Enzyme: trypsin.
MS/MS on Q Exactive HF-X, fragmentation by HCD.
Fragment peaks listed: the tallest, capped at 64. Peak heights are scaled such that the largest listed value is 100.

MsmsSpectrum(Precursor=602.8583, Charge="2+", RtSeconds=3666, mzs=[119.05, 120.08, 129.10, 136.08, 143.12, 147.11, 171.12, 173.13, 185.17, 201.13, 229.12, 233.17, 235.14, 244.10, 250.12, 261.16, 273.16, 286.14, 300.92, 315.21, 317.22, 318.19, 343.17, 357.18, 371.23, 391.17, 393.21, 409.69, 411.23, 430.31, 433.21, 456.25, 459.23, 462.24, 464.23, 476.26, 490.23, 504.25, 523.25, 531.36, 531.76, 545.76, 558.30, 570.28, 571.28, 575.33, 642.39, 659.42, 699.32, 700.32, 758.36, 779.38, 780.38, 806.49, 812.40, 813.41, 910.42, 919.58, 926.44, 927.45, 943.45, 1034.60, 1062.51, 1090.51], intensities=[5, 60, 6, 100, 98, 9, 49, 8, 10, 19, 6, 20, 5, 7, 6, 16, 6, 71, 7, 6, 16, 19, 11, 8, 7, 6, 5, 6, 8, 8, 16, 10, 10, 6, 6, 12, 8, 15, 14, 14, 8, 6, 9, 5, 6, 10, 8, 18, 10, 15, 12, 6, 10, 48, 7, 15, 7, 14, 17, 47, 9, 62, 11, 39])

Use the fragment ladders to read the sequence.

The precursor at m/z 602.8583 with charge 2+ has a neutral mass of 1203.702 Da.

The y series is read from the C-terminus and starts from water plus a proton (19.018):
y1 147.11: +128.09 = K
y3 317.22: +170.11 = maybe A + V, or G + L/I; order not shown
y4 430.31: +113.09 = L/I
y5 531.36: +101.05 = T
y6 659.42: +128.06 = Q
y7 806.49: +147.07 = F
y8 919.58: +113.09 = L/I
y9 1034.60: +115.02 = D
Interval from the last y ion to the full peptide (MH+): 170.11 = maybe A + V, or G + L/I; order not shown

b series read N-terminus first; origin at a proton (1.007):
b2 171.12: +170.11 = maybe A + V, or G + L/I; order not shown
b3 286.14: +115.02 = D

These steps get as far as [170.11]DLFQTL[170.11]K, leaving the gaps open. Read L as L or I.

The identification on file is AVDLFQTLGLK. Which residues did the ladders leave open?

Gap 170.11 -> AV (170.106)
Gap 170.11 -> GL (170.106)
Total: 1203.686 Da calculated, 1203.702 Da from the precursor.

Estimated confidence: 99%
Fragment ions: 147.11 = y1, 317.22 = y3, 430.31 = y4, 531.36 = y5, 659.42 = y6, 806.49 = y7, 919.58 = y8, 1034.60 = y9, 171.12 = b2, 286.14 = b3, 129.10 = y1-H2O, 642.39 = y6-NH3, 143.12 = a2, 201.13 = internal-DL-CO, 229.12 = internal-DL, 233.17 = internal-LF-CO, 261.16 = internal-LF, 504.25 = internal-DLFQ, 120.08 = F immonium